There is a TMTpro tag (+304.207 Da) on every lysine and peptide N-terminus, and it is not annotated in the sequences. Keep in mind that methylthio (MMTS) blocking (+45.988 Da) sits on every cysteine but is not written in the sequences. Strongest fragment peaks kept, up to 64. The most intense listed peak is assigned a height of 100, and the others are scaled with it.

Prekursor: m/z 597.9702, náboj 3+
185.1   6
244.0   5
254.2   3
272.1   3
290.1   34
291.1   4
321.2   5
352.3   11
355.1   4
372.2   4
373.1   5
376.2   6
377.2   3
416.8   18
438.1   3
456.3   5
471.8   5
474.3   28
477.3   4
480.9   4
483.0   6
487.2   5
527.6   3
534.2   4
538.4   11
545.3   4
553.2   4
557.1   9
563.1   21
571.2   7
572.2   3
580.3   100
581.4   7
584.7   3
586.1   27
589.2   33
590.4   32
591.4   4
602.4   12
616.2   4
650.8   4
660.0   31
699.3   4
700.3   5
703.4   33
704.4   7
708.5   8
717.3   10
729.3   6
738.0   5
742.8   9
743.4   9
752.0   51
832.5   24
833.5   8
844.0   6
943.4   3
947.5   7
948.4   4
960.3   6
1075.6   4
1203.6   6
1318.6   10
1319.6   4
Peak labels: 290.1 y3 +PSS, 474.3 y5 +PS, 589.2 y6 +D, 717.3 y7 +Q, 960.3 y9 +DQ, 376.2 b1 +A, 477.3 b2 +T, 703.4 b4 +LL, 352.3 b4++, 832.5 b5 +E, 416.8 b5++, 947.5 b6 +D, 1075.6 b7 +Q, 538.4 b7++, 1203.6 b8 +Q, 602.4 b8++, 1318.6 b9 +D, 660.0 b9++, 708.5 b10++ +P, 752.0 b11++ +S, 844.0 b13++ +PS, 272.1 y3-H2O, 456.3 y5-H2O, 571.2 y6-H2O, 943.4 y9-NH3, 742.8 b11-H2O++, 572.2 y6-H2O isotope, 704.4 b4 isotope, 833.5 b5 isotope, 948.4 b6 isotope, 1319.6 b9 isotope
First choice: ATLLEDQQDPSPSS
Est. probability: 99%
Monoisotopic mass: 1790.8859 Da
Mass error: +1.6 ppm
Intensity explained: 56%
Observed mass: 1790.889 Da
Order not shown by the fragments: P12-S13

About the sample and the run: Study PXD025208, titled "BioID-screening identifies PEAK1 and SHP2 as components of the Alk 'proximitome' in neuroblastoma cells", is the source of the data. The sample comes from Homo sapiens. Experimental condition: strain: neuroblastoma cell line expressing inducible ALK-BirA*; material: cells; extract: streptavidin pull-down of biotinylated proteins. Digestion protease: trypsin. Fragmentation was carried out by CID, with Orbitrap Fusion Lumos as the instrument. Fragments were measured at unit resolution, so match them within 0.5 m/z.